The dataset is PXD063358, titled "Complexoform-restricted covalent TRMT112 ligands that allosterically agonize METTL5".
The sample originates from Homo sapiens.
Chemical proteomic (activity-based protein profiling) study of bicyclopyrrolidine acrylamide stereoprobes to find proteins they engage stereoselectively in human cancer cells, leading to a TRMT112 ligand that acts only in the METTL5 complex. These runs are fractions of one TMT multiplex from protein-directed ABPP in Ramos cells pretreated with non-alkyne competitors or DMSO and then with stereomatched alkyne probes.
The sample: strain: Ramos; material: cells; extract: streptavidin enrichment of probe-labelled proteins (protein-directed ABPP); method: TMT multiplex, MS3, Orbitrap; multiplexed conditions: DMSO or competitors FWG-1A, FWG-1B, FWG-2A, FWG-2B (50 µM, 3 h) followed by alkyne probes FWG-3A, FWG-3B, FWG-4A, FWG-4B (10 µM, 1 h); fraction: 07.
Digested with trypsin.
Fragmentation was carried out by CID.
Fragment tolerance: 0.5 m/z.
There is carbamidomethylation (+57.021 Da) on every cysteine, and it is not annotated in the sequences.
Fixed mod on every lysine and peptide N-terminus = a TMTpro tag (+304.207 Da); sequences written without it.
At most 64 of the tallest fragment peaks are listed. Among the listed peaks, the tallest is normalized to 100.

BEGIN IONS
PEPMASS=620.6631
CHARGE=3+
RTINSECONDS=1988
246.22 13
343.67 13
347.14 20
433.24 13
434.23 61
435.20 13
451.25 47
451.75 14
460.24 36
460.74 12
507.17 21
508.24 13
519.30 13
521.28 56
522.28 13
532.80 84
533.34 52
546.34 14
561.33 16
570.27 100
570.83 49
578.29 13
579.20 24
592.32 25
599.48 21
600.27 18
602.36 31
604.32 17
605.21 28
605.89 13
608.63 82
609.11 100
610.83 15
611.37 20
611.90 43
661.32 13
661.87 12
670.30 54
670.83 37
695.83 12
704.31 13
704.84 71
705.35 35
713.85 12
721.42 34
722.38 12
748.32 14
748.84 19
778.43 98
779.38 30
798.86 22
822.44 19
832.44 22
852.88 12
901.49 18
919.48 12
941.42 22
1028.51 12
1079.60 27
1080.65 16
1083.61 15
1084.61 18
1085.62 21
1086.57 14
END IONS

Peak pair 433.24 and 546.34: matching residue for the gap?
Taking the difference yields 113.10, in agreement with leucine or isoleucine (L/I), residue mass 113.08.

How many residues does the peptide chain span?
Residue count: 15.

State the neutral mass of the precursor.
The calculation (m/z − 1.00728) × 3 returns 1858.967 Da.

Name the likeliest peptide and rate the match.
QLSAQSYGVTSSTAR
Confidence: 99%

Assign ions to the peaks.
246.22 -> y2; 347.14 -> y3; 434.23 -> y4; 521.28 -> y5; 721.42 -> y7; 778.43 -> y8; 941.42 -> y9; 1028.51 -> y10; 433.24 -> b1; 546.34 -> b2; 832.44 -> b5; 919.48 -> b6; 570.27 -> b8²⁺; 670.30 -> b10²⁺; 713.85 -> b11²⁺; 604.32 -> y6-H2O; 901.49 -> b6-H2O; 532.80 -> b7-H2O²⁺; 561.33 -> b8-H2O²⁺; 610.83 -> b9-H2O²⁺; 661.32 -> b10-H2O²⁺; 704.84 -> b11-H2O²⁺; 435.20 -> y4 13C; 522.28 -> y5 13C; 722.38 -> y7 13C; 779.38 -> y8 13C